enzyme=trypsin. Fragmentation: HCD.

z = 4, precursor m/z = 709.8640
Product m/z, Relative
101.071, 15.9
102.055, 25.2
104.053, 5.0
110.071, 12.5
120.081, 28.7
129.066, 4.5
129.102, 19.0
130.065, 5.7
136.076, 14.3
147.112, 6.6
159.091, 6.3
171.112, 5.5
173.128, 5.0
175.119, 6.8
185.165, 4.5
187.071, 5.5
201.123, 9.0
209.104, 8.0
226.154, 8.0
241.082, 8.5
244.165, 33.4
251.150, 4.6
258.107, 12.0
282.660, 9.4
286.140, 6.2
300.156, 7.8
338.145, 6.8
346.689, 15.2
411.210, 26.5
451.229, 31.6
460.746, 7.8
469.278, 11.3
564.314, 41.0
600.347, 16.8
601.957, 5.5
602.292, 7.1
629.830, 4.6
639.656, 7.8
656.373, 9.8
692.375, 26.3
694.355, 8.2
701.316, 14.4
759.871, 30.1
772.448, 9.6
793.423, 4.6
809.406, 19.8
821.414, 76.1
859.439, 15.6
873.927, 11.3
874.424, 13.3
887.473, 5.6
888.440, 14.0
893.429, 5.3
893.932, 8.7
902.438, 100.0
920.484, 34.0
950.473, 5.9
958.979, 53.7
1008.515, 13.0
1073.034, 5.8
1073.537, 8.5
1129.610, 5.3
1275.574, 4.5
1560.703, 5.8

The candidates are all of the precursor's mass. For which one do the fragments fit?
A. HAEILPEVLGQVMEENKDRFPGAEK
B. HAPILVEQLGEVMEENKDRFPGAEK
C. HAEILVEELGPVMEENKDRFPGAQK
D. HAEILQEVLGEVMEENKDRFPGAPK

Best fit: D
Matched b and y ions by option: 6 for A, 2 for B, 6 for C and 28 for D.

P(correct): 99%
Fragment ions:
147.112 → y1 +K
244.165 → y2 +P
469.278 → y5 +PGA
772.448 → y7 +RF
887.473 → y8 +D
1129.610 → y10 +NK
629.830 → y11(2+) +E
694.355 → y12(2+) +E
759.871 → y13(2+) +M
809.406 → y14(2+) +V
873.927 → y15(2+) +E
902.438 → y16(2+) +G
601.957 → y16(3+)
958.979 → y17(2+) +L
639.656 → y17(3+)
1008.515 → y18(2+) +V
1073.034 → y19(2+) +E
209.104 → b2 +HA
338.145 → b3 +E
451.229 → b4 +I
564.314 → b5 +L
282.660 → b5(2+)
692.375 → b6 +Q
346.689 → b6(2+)
821.414 → b7 +E
411.210 → b7(2+)
920.484 → b8 +V
460.746 → b8(2+)
129.102 → y1-18
226.154 → y2-18
893.429 → y16-18(2+)
893.932 → y16-17(2+)
950.473 → y17-17(2+)
793.423 → a7
129.066 → internal GA
171.112 → internal LG
187.071 → internal GE
258.107 → internal QE
286.140 → internal GEV
300.156 → internal LGE
101.071 → immonium Q
102.055 → immonium E
104.053 → immonium M
110.071 → immonium H
120.081 → immonium F
602.292 → y16(3+) M+1
874.424 → y15(2+) M+1
1073.537 → y19(2+) M+1